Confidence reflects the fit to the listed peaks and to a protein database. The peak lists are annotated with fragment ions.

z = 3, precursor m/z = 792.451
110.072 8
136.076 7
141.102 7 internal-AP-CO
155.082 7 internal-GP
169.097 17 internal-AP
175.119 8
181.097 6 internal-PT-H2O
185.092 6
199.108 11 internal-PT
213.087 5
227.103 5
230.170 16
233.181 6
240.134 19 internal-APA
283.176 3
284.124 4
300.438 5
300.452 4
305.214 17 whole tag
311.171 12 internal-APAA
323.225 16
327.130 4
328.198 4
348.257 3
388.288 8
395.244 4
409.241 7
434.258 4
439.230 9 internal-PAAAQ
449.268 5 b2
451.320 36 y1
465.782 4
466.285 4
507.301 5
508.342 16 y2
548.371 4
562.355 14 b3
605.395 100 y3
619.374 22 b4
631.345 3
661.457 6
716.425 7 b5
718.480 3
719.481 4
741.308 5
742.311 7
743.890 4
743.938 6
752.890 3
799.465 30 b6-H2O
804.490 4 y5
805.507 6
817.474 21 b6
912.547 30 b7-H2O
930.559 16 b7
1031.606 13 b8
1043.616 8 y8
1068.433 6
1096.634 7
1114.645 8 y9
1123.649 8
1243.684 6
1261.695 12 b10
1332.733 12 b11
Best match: (tmtpro)-GSLGPTLTTEAPAAAQPGK(tmtpro)
Estimated confidence: secure
Close rivals: none
Modifications: a TMTpro tag on the N-terminus and a TMTpro tag on K19
Theoretical neutral mass: 2374.3353 Da
Share of listed intensity explained: 67%
Bonds covered: 13 of 18
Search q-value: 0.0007
Source protein: Myosin light chain kinase 3 (MYLK3, Q32MK0)
Position in protein: 354-372
Neutral mass: 2374.331 Da
Order not fixed by the main ion series: G1-S2, T9-E10, P12-A14, A15-Q16

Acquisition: Species: Homo sapiens. The protein sample was treated with trypsin for digestion. Source instrument: Q Exactive HF-X. The software merged each recognised isotope cluster into one peak at charge 1.